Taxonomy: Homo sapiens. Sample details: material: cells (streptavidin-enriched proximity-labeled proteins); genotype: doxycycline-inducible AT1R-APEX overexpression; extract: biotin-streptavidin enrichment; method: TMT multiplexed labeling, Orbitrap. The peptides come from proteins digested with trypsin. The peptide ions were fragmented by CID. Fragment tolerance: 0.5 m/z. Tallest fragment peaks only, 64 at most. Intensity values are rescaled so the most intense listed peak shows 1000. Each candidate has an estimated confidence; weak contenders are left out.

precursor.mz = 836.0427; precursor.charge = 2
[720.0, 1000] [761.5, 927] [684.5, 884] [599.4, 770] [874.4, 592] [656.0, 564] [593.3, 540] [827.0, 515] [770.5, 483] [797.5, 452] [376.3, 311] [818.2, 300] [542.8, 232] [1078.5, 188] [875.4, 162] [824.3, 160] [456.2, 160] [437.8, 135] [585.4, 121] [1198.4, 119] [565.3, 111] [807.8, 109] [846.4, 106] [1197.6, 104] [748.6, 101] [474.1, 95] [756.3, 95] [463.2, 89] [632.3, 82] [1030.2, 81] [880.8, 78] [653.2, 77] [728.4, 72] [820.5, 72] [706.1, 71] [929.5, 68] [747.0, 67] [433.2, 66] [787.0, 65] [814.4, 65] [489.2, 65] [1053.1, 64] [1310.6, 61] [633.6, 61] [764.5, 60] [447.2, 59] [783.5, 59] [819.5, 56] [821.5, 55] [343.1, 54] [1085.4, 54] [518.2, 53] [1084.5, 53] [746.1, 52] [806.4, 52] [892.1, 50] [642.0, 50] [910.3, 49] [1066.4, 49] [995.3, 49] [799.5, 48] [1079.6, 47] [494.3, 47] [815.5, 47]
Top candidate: [+229.1629]-LLHPALPLLLGATL (firm, 99%)
Chemical formula: C78[13C]4H140N17[15N]O18
Calculated mass: 1670.0698 Da
Matched intensity: 69%
Bond coverage: 9 of 13
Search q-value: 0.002
Source protein: TLC domain-containing protein 1 (TLCD1, Q96CP7)
Position in protein: 4-17
Observed mass: 1670.071 Da
Residues whose order the peaks leave open: L1-L2, P4-A5, P7-L8, L10-G11
Ion assignments: y5 at 474.1; y8 at 797.5; y11 at 1078.5; b2 at 456.2; b3 at 593.3; b5 at 761.5; b6 at 874.4; b8 at 1084.5; b8++ at 542.8; b9 at 1197.6; b11++ at 684.5; b12++ at 720.0; b13++ at 770.5; a3 at 565.3; a6 at 846.4; b9++ or y12-H2O++ at 599.4; b10++ or y13-H2O++ at 656.0; p-H2O++ at 827.0; b6 iso1 at 875.4; y11 iso1 at 1079.6